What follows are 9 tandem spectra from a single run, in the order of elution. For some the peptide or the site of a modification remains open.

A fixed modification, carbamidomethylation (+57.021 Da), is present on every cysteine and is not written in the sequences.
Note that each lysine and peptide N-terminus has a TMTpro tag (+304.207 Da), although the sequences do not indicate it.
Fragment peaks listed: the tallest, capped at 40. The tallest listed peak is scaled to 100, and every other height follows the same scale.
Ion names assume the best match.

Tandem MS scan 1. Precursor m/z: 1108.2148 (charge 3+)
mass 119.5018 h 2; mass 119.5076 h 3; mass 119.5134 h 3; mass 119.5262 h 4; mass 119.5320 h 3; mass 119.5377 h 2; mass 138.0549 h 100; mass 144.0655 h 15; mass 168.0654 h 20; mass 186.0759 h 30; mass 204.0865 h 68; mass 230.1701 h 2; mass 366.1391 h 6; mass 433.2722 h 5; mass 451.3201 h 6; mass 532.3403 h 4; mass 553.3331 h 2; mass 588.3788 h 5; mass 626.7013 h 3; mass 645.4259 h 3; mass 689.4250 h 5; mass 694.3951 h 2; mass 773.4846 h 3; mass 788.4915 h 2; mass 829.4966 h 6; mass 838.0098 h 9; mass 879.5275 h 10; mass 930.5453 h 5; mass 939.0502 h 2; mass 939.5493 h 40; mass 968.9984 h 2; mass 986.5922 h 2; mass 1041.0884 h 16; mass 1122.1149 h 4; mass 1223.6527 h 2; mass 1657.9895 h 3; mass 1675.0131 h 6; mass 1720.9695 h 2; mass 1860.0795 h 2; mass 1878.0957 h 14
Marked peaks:
ion	m/z
y1	451.3201
y2	588.3788
y3	689.4250
y4	788.4915
b1	433.2722
b2	532.3403
b3	645.4259
b4	773.4846
b6	986.5922
HexNAc fragment oxonium	138.0549
HexNAc fragment oxonium	144.0655
HexNAc-2H2O oxonium	168.0654
HexNAc-H2O oxonium	186.0759
HexNAc oxonium	204.0865
HexHexNAc oxonium	366.1391
Y1(3+)	626.7013
Y2(3+)	694.3951
Y0(2+)	838.0098
Y1(2+)	939.5493
Y2(2+)	1041.0884
Y3(2+)	1122.1149
Y0	1675.0131
Y1	1878.0957
Plausible peptides:
  QVIQNVTHK, glycosylated (about 1648 Da of glycan, composition uncertain): 0.90

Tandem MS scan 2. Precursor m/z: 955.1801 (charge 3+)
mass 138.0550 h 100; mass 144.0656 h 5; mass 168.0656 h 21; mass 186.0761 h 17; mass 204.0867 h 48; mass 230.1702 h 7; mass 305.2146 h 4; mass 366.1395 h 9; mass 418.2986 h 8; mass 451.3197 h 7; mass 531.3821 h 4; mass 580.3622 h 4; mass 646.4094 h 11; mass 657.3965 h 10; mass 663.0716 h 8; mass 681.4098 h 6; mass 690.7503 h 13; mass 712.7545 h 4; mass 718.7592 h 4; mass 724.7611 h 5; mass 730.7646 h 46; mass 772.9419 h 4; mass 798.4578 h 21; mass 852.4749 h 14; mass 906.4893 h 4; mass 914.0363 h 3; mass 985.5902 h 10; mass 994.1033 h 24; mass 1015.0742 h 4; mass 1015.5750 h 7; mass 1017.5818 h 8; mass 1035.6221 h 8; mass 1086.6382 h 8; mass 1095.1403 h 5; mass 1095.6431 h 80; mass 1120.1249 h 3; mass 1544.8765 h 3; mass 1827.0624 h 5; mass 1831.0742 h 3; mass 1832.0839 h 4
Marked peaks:
ion	m/z
y1	451.3197
y2	580.3622
y3	681.4098
b1	418.2986
b2	531.3821
b3	646.4094
HexNAc fragment oxonium	138.0550
HexNAc fragment oxonium	144.0656
HexNAc-2H2O oxonium	168.0656
HexNAc-H2O oxonium	186.0761
HexNAc oxonium	204.0867
HexHexNAc oxonium	366.1395
Y0(3+)	663.0716
Y1(3+)	730.7646
Y2(3+)	798.4578
Y3(3+)	852.4749
Y4(3+)	906.4893
Y0(2+)	994.1033
Y1(2+)	1095.6431
tag ion	305.2146
Plausible peptides:
  LIDNNKTEK with an N-glycan of about 876 Da, composition not settled: 0.90

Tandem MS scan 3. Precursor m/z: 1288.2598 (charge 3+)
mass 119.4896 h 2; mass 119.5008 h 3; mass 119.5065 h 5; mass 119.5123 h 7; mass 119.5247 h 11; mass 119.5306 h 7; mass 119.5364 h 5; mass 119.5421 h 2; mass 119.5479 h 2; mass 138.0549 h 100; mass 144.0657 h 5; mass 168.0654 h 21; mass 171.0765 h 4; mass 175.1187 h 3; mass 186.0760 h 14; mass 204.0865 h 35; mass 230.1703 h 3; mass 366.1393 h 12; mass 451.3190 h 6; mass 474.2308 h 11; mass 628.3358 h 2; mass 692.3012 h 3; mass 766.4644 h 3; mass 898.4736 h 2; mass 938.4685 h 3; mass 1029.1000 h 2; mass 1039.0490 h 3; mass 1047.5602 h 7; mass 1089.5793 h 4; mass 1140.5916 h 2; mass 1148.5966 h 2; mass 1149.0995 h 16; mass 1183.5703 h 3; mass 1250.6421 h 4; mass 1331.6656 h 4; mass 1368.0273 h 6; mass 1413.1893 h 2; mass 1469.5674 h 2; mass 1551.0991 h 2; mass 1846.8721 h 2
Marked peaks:
ion	m/z
y1	451.3190
y4	766.4644
b3	628.3358
b5	938.4685
HexNAc fragment oxonium	138.0549
HexNAc fragment oxonium	144.0657
HexNAc-2H2O oxonium	168.0654
HexNAc-H2O oxonium	186.0760
HexNAc oxonium	204.0865
HexHexNAc oxonium	366.1393
Y0(2+)	1047.5602
Y1(2+)	1149.0995
Y2(2+)	1250.6421
Y3(2+)	1331.6656
Plausible peptides:
  EGHFYYNISEVK plus an N-glycan near 1769 Da; its composition is open: 0.90

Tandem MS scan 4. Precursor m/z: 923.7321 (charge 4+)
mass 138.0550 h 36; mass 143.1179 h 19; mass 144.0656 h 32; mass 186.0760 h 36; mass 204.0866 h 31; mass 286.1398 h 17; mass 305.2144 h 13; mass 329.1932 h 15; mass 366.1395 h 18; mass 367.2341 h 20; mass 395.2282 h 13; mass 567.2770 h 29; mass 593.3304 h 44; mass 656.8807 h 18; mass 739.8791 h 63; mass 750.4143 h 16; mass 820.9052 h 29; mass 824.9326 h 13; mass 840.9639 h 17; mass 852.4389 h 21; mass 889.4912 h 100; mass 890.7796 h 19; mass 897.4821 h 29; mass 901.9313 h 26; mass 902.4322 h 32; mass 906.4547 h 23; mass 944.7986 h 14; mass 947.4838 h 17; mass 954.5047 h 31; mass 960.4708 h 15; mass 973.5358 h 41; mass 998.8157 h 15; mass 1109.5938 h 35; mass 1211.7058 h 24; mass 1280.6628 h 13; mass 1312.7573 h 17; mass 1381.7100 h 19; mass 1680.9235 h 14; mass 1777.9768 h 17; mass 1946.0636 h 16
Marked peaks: none made
Plausible peptides: none found

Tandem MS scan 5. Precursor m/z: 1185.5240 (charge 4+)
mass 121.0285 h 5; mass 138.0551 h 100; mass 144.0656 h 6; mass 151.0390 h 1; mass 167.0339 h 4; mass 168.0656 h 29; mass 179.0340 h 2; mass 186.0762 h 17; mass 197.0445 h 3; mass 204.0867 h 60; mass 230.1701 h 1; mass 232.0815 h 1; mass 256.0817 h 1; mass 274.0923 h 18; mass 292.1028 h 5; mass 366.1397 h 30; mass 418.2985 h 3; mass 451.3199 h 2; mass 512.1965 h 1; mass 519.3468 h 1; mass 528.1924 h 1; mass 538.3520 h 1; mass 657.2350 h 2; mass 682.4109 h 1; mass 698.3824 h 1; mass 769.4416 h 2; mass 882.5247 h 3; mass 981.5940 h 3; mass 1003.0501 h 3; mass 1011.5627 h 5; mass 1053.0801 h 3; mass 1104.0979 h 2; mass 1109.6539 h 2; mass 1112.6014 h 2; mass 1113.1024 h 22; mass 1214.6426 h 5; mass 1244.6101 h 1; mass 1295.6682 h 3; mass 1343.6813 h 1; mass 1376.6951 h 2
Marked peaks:
ion	m/z
y1	451.3199
y2	538.3520
y3	698.3824
b1	418.2985
b2	519.3468
b3	682.4109
b4	769.4416
b5	882.5247
b6	981.5940
b7	1109.6539
HexNAc fragment oxonium	138.0551
HexNAc fragment oxonium	144.0656
HexNAc-2H2O oxonium	168.0656
HexNAc-H2O oxonium	186.0762
HexNAc oxonium	204.0867
NeuAc-H2O oxonium	274.0923
NeuAc oxonium	292.1028
HexHexNAc oxonium	366.1397
HexHexNAcFuc oxonium	512.1965
Hex2HexNAc oxonium	528.1924
HexHexNAcNeuAc oxonium	657.2350
Y0(2+)	1011.5627
Y1(2+)	1113.1024
Y2(2+)	1214.6426
Y3(2+)	1295.6682
Y4(2+)	1376.6951
Plausible peptides:
  ITYSIVQTN(+2715.96)CSK isolated at M+1: 0.90
Modifications: an N-glycan of composition HexNAc5Hex6Fuc1NeuAc2 on N9; From protein: Kininogen-1 (KNG1, P01042); Taxon: Homo sapiens

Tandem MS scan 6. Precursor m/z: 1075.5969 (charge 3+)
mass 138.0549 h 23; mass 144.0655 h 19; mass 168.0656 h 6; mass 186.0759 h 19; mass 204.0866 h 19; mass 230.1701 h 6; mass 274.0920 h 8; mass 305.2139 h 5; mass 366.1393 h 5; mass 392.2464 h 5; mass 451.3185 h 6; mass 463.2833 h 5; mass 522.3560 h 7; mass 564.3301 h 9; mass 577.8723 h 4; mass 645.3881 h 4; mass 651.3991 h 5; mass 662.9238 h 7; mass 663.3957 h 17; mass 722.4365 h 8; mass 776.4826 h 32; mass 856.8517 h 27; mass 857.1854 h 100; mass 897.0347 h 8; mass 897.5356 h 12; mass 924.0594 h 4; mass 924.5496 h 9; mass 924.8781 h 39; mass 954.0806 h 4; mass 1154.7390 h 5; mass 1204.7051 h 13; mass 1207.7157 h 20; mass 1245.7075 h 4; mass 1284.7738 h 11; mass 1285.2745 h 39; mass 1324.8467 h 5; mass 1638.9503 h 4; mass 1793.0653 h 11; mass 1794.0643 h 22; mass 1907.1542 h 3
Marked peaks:
ion	m/z
y1	451.3185
y2	522.3560
y3	651.3991
y4	722.4365
y5	1154.7390
y5(2+)	577.8723
y7	1324.8467
y7(2+)	662.9238
y11	1793.0653
y11(2+)	897.0347
b1	392.2464
b2	463.2833
b3	564.3301
b4	663.3957
b5	776.4826
b12(2+)	924.0594
b4-H2O	645.3881
HexNAc fragment oxonium	138.0549
HexNAc fragment oxonium	144.0655
HexNAc-2H2O oxonium	168.0656
HexNAc-H2O oxonium	186.0759
HexNAc oxonium	204.0866
NeuAc-H2O oxonium	274.0920
HexHexNAc oxonium	366.1393
Y0(3+)	856.8517
Y1(3+)	924.5496
Y0(2+)	1284.7738
tag ion	305.2139
y11(2+) M+1	897.5356
y11 M+1	1794.0643
Plausible peptides:
  SATVIPEIEGIKAEAK plus O-linked sugar of composition HexNAc1Hex1NeuAc1 (+656.228 Da), site not determined: 0.90

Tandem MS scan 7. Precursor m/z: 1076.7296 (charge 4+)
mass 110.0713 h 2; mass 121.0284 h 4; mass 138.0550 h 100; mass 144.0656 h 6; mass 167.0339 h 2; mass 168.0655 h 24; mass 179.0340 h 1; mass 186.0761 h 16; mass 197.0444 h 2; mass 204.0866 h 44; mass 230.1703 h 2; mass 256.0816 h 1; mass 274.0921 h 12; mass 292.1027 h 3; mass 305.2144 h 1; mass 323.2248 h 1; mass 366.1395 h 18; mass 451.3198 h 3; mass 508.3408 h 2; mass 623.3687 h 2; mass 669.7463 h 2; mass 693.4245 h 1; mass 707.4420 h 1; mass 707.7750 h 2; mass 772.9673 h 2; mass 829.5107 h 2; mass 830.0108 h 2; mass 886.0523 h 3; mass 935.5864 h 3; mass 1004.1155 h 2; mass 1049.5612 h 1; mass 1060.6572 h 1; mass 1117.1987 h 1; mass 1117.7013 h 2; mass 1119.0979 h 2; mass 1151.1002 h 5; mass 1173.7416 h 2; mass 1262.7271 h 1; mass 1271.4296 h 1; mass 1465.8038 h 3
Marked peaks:
ion	m/z
y1	451.3198
y2	508.3408
y3	623.3687
b4	693.4245
HexNAc fragment oxonium	138.0550
HexNAc fragment oxonium	144.0656
HexNAc-2H2O oxonium	168.0655
HexNAc-H2O oxonium	186.0761
HexNAc oxonium	204.0866
NeuAc-H2O oxonium	274.0921
NeuAc oxonium	292.1027
HexHexNAc oxonium	366.1395
Y0(2+)	1049.5612
Y1(2+)	1151.1002
tag ion	305.2144
Plausible peptides:
  GAFISN(+2204.77)FSM(+15.99)TVDGK isolated at M+1: 0.90
Modifications: an N-glycan of composition HexNAc4Hex5NeuAc2 on N6 and oxidation on M9; From protein: Inter-alpha-trypsin inhibitor heavy chain H2 (ITIH2, P19823); Taxon: Homo sapiens

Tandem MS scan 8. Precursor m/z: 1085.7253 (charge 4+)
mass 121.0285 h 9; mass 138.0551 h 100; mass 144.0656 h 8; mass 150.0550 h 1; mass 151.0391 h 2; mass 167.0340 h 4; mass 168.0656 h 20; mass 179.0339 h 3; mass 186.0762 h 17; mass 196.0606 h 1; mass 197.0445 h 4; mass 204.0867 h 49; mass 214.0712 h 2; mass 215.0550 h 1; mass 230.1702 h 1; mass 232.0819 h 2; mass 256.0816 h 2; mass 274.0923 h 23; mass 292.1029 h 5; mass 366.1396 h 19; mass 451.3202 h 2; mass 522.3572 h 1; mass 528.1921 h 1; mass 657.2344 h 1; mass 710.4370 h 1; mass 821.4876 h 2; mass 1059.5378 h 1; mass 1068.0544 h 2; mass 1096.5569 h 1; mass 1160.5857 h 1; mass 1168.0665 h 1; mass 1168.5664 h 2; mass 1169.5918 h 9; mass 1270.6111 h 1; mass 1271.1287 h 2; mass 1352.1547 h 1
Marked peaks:
ion	m/z
y1	451.3202
y2	522.3572
y4	710.4370
HexNAc fragment oxonium	138.0551
HexNAc fragment oxonium	144.0656
HexNAc-2H2O oxonium	168.0656
HexNAc-H2O oxonium	186.0762
HexNAc oxonium	204.0867
NeuAc-H2O oxonium	274.0923
NeuAc oxonium	292.1029
HexHexNAc oxonium	366.1396
Hex2HexNAc oxonium	528.1921
HexHexNAcNeuAc oxonium	657.2344
Y0(2+)	1068.0544
Y1(2+)	1169.5918
Y2(2+)	1271.1287
Y3(2+)	1352.1547
Plausible peptides:
  YDFN(+2204.77)SSMLYSTAK: 0.90
Modifications: an N-glycan of composition HexNAc4Hex5NeuAc2 on N4; From protein: Apolipoprotein B-100 (APOB, P04114); Taxon: Homo sapiens

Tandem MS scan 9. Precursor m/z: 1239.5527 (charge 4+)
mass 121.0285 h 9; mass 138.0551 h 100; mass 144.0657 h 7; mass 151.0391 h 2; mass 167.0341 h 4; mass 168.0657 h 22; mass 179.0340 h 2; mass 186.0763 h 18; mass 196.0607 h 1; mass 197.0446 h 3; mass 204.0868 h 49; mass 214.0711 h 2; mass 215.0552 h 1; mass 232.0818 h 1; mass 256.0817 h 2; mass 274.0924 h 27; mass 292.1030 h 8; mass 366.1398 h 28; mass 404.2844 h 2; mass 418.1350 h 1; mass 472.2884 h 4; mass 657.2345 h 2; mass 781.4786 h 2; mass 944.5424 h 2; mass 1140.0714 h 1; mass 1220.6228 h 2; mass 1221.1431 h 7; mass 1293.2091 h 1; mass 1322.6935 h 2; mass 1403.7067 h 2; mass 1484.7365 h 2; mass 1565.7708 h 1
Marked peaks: none made
Plausible peptides: unidentified

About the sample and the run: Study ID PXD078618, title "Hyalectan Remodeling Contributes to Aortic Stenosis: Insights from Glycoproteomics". In terms of species, the sample is from Homo sapiens. The sample: material: aortic valve leaflet; extract: guanidine HCl extract, glycopeptide enriched (HILIC-Z); multiplexed groups: control valve, noncalcified and calcified regions of diseased valve, pooled reference. Protease: trypsin. The mass spectrometer used was Orbitrap Ascend, with HCD as the fragmentation method.